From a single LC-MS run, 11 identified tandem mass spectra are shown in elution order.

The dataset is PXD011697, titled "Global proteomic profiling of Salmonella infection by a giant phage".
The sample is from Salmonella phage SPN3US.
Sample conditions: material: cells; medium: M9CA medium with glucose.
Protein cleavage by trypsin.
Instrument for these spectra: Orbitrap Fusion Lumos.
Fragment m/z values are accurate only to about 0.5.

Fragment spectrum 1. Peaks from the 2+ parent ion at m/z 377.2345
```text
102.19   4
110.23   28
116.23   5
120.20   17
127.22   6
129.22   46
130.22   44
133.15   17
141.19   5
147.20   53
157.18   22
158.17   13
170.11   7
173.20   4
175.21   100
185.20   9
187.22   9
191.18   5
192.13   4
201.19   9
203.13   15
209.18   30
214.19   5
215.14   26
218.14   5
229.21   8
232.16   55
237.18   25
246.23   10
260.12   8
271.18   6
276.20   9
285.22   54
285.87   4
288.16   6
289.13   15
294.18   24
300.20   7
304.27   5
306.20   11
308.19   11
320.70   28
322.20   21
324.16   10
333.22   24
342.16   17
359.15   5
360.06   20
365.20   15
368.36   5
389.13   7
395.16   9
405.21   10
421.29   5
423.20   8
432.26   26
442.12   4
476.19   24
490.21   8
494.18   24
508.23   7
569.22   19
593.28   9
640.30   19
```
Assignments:
- y1, 147.20
- y2, 246.23
- y3, 333.22
- y4, 432.26
- y5, 569.22
- y5++, 285.22
- y6, 640.30
- y6++, 320.70
- b2, 185.20
- b3, 322.20
- b4, 421.29
- b5, 508.23
- y1-H2O, 129.22
- b5-H2O, 490.21
- a2, 157.18
- a3, 294.18
- precursor-H2O++, 368.36
Putative IDs:
#1 LAHVSVK, probability 0.99
Organism: Salmonella phage

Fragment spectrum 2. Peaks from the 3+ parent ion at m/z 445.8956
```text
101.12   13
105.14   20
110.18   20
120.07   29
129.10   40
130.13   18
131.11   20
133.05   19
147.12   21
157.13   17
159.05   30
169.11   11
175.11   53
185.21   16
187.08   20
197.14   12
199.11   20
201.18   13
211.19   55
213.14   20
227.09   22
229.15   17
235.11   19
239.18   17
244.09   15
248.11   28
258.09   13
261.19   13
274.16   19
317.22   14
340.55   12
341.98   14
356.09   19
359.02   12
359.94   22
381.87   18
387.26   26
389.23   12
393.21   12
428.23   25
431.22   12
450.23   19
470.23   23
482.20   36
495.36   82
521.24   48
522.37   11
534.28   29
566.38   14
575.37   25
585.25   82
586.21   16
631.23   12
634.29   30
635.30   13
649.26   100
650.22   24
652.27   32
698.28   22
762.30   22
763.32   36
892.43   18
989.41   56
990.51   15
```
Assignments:
- y1, 147.12
- y3, 450.23
- y4, 521.24
- y4++, 261.19
- y5, 634.29
- y6, 763.32
- y7, 892.43
- y8, 989.41
- y8++, 495.36
- y9++, 575.37
- b2, 187.08
- y1-H2O, 129.10
- a2, 159.05
- imm F, 120.07
- y4 iso1, 522.37
- y5 iso1, 635.30
- y8 iso1, 990.51
Putative IDs:
#1 VSC(cam)PEEIAFRK, probability 0.99

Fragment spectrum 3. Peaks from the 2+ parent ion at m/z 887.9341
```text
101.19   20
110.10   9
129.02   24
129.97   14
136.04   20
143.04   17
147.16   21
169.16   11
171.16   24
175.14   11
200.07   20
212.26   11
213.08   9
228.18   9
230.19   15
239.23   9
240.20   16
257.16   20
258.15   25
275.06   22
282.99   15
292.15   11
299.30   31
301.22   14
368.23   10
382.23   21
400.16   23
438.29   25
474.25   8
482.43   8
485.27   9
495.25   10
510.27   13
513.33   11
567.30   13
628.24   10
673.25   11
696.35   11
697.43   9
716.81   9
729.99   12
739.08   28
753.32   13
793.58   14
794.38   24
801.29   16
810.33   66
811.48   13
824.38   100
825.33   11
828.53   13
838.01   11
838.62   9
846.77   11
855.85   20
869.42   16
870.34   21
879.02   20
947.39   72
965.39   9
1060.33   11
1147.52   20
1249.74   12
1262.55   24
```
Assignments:
- y1, 147.16
- y2, 275.06
- y3, 438.29
- y4, 567.30
- y5, 696.35
- y6, 753.32
- y7, 810.33
- y8, 947.39
- y10, 1147.52
- y11, 1262.55
- y13++, 739.08
- y15++, 838.62
- b2, 171.16
- b3, 299.30
- b4, 400.16
- b5, 513.33
- b6, 628.24
- b8, 828.53
- b9, 965.39
- y2-H2O, 257.16
- y2-NH3, 258.15
- b4-H2O, 382.23
- b5-H2O, 495.25
- a2, 143.04
- a5, 485.27
- y8++ or b9-H2O++, 474.25
- precursor-H2O++, 879.02
- imm H, 110.10
- imm Y, 136.04
- y7 iso1, 811.48
Putative IDs:
#1 VAQTLDSIHGGEEYQK, probability 0.99

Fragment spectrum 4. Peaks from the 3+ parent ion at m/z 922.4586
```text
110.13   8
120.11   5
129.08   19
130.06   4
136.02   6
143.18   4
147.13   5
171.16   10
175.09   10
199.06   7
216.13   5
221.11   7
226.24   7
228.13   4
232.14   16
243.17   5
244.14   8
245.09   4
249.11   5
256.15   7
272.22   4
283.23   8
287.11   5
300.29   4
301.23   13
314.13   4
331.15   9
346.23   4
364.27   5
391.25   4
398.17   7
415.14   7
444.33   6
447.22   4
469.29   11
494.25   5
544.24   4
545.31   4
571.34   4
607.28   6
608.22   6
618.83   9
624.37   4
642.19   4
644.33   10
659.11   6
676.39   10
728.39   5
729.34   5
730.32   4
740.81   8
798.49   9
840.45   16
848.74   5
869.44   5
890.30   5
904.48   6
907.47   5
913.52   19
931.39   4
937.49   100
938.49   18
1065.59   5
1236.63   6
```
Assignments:
- y1, 175.09
- b2, 216.13
- b4, 494.25
- b8, 913.52
- y4-H2O, 469.29
- b2-NH3, 199.06
- imm H, 110.13
- imm F, 120.11
- imm Y, 136.02
Putative IDs:
#1 TNYDHPNAM(ox)DHSLLFQHLQALKR, probability 0.90

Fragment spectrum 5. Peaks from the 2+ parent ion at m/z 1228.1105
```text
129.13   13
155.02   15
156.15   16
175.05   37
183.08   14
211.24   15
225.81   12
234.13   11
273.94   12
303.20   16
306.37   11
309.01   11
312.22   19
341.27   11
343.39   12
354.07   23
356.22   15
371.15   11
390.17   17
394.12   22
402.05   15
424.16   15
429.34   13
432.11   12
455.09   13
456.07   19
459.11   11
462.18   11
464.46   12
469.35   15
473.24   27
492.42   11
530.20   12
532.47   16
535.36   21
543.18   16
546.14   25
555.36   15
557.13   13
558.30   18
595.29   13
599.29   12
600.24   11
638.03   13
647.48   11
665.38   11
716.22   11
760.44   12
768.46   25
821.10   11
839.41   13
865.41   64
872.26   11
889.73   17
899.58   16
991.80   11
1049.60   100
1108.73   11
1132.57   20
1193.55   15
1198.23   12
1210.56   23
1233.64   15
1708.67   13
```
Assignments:
- y1, 175.05
- y2, 303.20
- y5, 558.30
- y7, 768.46
- y8, 865.41
- y10, 1049.60
- b5, 473.24
- b2-NH3, 183.08
- b4-H2O, 354.07
- b5-H2O, 455.09
- b5-NH3, 456.07
- b7-H2O, 665.38
Putative IDs:
#1 QAGDTPLTGTESTM(ox)PSPPLGVVQR, probability 0.90

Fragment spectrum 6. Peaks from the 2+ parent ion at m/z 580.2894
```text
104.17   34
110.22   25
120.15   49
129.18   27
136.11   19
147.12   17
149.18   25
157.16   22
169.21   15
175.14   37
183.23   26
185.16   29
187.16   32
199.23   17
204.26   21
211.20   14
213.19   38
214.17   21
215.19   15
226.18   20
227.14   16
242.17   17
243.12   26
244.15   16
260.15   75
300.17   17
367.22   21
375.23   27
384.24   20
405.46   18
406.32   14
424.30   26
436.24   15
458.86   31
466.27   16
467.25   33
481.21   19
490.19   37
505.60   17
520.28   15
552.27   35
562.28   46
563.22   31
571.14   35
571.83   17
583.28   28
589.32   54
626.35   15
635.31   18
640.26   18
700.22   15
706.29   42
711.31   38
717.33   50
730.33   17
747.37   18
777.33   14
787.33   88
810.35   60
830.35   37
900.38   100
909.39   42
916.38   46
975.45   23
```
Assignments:
- y1, 175.14
- y3, 436.24
- y4, 583.28
- y5, 730.33
- y6, 787.33
- y7, 900.38
- b2, 260.15
- y1-H2O, 157.16
- b2-H2O, 242.17
- b2-NH3, 243.12
- b6-H2O, 706.29
- precursor-H2O++, 571.14
- imm F, 120.15
Putative IDs:
#1 MQIGFFFNR, probability 0.99
Organism: Salmonella phage

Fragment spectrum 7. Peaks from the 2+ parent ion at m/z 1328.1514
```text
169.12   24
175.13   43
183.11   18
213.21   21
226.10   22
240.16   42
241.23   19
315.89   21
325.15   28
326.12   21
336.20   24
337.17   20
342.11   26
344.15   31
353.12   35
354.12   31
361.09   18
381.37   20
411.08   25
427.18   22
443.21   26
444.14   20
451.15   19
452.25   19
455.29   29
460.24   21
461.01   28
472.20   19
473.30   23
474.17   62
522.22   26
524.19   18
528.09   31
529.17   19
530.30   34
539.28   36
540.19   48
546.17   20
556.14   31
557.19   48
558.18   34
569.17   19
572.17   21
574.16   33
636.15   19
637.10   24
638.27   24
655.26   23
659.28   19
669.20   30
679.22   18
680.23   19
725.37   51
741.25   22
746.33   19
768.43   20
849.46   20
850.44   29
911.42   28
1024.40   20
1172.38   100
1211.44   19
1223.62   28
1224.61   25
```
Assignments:
- y1, 175.13
- y3, 361.09
- y4, 474.17
- y11, 1172.38
- b2, 226.10
- b5, 539.28
- b6, 725.37
- b7, 911.42
- b8, 1024.40
- y3-NH3, 344.15
- b3-H2O, 336.20
- b4-NH3, 451.15
- b5-NH3, 522.22
Putative IDs:
#1 KPQNAWWLTNMIPETAGQDIGER, probability 0.90
Organism: Salmonella phage

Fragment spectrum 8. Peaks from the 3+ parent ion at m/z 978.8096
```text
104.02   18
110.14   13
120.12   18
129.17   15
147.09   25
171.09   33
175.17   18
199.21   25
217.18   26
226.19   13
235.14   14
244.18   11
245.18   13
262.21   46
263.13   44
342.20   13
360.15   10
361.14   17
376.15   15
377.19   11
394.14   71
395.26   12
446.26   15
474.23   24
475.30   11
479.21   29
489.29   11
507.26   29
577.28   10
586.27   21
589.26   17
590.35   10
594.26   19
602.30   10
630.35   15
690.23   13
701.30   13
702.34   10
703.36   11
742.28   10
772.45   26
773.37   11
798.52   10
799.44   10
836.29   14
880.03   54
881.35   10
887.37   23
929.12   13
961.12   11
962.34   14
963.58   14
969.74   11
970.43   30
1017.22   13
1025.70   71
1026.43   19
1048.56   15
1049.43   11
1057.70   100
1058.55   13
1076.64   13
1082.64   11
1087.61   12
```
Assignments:
- y1, 175.17
- y5, 630.35
- y6, 701.30
- y7, 772.45
- y10, 1087.61
- y19++, 1057.70
- b3, 394.14
- b4, 507.26
- b3-H2O, 376.15
- b5-H2O, 602.30
- a2, 235.14
- a4, 479.21
- y8 or y16++, 887.37
- imm M, 104.02
- imm H, 110.14
- imm F, 120.12
- b3 iso1, 395.26
- y7 iso1, 773.37
Putative IDs:
#1 FDMIISNPPFHDGM(ox)QTSLDAAQTLIR, probability 0.90

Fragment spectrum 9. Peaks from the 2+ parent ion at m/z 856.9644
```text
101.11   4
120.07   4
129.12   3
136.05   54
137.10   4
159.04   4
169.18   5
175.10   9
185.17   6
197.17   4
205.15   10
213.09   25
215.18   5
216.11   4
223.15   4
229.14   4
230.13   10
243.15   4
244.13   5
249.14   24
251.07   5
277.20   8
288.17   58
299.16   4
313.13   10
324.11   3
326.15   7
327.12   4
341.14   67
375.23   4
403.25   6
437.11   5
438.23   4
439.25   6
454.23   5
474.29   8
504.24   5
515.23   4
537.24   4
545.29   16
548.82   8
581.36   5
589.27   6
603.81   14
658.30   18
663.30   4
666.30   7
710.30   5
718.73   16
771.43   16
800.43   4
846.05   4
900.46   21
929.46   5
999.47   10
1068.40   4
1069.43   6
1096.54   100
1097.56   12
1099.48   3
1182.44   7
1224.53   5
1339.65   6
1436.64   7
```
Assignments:
- y1, 175.10
- y2, 288.17
- y3, 403.25
- y4, 474.29
- y5, 545.29
- y6, 658.30
- y7, 771.43
- y8, 900.46
- y9, 999.47
- y10, 1096.54
- y10++, 548.82
- y11, 1224.53
- y12, 1339.65
- y13, 1436.64
- y13++, 718.73
- y14++, 800.43
- b2, 277.20
- y11-H2O++, 603.81
- a2, 249.14
- a5, 589.27
- imm Y, 136.05
- y10 iso1, 1097.56
Putative IDs:
#1 LYPDQPVEILAADLR, probability 0.99

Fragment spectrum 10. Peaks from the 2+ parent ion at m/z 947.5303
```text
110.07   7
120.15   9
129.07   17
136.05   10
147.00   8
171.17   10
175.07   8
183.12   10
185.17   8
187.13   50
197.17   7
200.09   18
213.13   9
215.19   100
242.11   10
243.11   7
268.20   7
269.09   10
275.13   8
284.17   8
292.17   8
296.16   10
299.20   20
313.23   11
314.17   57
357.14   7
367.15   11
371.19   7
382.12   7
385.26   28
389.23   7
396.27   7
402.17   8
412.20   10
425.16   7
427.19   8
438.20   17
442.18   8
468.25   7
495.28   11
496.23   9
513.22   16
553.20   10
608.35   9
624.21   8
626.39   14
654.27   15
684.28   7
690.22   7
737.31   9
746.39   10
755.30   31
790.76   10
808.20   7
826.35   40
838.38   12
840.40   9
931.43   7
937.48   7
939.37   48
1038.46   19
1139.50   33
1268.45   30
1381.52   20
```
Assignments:
- y1, 147.00
- y2, 275.13
- y3, 438.20
- y4, 553.20
- y5, 654.27
- y7, 826.35
- y8, 939.37
- y9, 1038.46
- y10, 1139.50
- y11, 1268.45
- y12, 1381.52
- y14++, 790.76
- y15++, 840.40
- b2, 215.19
- b3, 314.17
- b4, 385.26
- b5, 513.22
- b6, 626.39
- y1-H2O, 129.07
- y7-H2O, 808.20
- y13-H2O++, 746.39
- b2-H2O, 197.17
- b3-H2O, 296.16
- b4-H2O, 367.15
- b5-H2O, 495.28
- b6-H2O, 608.35
- b8-H2O, 838.38
- b9-H2O, 937.48
- a2, 187.13
- a4, 357.14
- b7-H2O or y6-H2O, 737.31
- y6 or b7, 755.30
- imm Y, 136.05
Putative IDs:
#1 TLVAQLETVLATTDYKK, probability 0.99

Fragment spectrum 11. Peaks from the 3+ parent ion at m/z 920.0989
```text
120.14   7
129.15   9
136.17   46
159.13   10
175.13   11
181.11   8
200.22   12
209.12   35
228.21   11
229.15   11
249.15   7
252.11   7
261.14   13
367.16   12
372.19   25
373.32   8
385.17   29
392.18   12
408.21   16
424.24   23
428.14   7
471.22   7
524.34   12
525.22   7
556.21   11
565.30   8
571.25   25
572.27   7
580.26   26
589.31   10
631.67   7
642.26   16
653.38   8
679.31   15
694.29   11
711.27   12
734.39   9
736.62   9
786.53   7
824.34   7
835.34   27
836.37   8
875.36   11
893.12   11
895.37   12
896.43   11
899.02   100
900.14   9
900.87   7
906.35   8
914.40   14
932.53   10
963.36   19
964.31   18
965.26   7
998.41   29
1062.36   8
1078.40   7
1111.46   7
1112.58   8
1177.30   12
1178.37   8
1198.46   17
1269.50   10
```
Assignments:
- y2, 261.14
- y3, 408.21
- y4, 571.25
- y5, 734.39
- y6, 835.34
- y7, 906.35
- y8, 963.36
- y9, 1062.36
- b2, 228.21
- b12++, 653.38
- y1-H2O, 129.15
- y10++ or b6-NH3, 589.31
- precursor-H2O+++, 914.40
- imm F, 120.14
- imm Y, 136.17
- y4 iso1, 572.27
- y6 iso1, 836.37
Putative IDs:
#1 NLGTYGDQDLVEYIDVGATYYFNK, probability 0.90